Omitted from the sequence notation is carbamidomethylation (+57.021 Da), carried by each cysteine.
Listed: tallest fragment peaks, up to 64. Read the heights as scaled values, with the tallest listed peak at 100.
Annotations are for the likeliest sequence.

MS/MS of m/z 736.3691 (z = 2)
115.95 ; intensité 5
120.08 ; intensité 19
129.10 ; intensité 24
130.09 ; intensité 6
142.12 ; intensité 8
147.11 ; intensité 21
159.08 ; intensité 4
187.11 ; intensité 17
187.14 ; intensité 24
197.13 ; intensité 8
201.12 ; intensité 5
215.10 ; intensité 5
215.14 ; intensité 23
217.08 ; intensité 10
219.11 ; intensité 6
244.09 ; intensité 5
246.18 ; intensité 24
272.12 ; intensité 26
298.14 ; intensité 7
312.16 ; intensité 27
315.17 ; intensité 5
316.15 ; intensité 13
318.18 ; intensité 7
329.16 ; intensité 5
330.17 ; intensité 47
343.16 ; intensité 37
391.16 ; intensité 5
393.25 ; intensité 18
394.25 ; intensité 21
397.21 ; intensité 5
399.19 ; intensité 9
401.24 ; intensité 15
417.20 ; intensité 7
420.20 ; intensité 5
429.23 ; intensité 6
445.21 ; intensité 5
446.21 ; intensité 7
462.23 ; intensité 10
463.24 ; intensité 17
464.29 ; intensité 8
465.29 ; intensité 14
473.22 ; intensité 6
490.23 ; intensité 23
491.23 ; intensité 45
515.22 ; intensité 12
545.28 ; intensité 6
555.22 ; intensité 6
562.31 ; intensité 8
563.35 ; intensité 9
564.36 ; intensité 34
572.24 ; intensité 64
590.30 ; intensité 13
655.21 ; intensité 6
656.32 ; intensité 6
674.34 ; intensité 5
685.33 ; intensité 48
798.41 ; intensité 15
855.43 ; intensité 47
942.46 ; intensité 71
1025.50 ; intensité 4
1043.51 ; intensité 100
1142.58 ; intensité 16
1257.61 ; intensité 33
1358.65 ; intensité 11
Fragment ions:
int DV-CO 187.11
a2 187.14
b2-H2O 197.13
int VT 201.12
int DV 215.10
b2 215.14
int TD 217.08
int GGE 244.09
int TDV-H2O 298.14
b3-H2O 312.16
int TDV 316.15
y3 329.16
b3 330.17
a4 401.24
int TDVT 417.20
b4 429.23
y5 515.22
y6-NH3 555.22
y6 572.24
b7-H2O 656.32
b7 674.34
y7 685.33
y8 798.41
y9 855.43
y10 942.46
y11-H2O 1025.50
y11 1043.51
y12 1142.58
y13 1257.61
y14 1358.65
ID: ITDVTSGLLGGED[Dehydrated]GR
Chance of being right: 0.85
Elemental formula: C61H102N18O24; Calculated monoisotopic mass: 1470.7314 Da; Mass error: -5.3 ppm; Backbone bonds with an ion: 11 of 14; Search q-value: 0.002; Taxon: Mus musculus; Observed mass: 1470.724 Da; Order not shown by the fragments: G11-E12, D13-R15

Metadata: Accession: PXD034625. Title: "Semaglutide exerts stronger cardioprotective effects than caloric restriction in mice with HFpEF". Species: Mus musculus. Recorded for this sample: material: blood plasma. Proteolysis: trypsin. Fragmentation type: HCD.